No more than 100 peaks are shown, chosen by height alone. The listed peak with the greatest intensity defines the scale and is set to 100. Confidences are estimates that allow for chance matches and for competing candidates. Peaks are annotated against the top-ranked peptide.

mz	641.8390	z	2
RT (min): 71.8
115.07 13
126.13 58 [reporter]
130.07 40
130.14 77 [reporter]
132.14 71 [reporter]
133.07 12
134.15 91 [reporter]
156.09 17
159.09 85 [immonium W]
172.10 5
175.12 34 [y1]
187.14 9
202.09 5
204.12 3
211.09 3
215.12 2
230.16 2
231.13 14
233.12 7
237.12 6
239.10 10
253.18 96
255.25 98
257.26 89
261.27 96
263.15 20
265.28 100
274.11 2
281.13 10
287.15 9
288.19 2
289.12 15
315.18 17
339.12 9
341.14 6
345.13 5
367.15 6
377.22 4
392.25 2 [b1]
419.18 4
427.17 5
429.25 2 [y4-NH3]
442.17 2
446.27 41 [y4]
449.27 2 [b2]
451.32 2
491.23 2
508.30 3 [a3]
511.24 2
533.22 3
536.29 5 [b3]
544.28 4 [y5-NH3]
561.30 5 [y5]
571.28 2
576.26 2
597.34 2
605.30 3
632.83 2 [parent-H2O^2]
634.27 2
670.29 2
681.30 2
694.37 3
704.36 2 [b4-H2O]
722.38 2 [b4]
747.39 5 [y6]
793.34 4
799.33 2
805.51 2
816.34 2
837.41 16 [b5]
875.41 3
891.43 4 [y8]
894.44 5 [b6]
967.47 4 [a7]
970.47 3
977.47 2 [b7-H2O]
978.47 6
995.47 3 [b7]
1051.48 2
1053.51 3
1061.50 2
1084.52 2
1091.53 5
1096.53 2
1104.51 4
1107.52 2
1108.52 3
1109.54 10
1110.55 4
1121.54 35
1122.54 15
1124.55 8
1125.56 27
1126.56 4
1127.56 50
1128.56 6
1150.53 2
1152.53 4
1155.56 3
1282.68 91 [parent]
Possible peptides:
* (+304.21)-SGSWDGTLR: 90%
Modified residues: a TMTpro tag on the N-terminus; Calculated mass: 1281.6638 Da; Bonds covered: 8 of 8; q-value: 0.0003; Specificity: one end was not made by the enzyme; Order not fixed by the main ion series: none

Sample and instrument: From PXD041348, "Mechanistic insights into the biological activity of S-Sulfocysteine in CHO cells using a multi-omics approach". Species: Cricetulus griseus. The sample: run type: fraction series; strain: CHO-K1 GS; material: cells; extract: tryptic peptides, high pH reversed-phase fraction; fraction: fraction 3. enzyme=trypsin. Instrument = timsTOF Pro.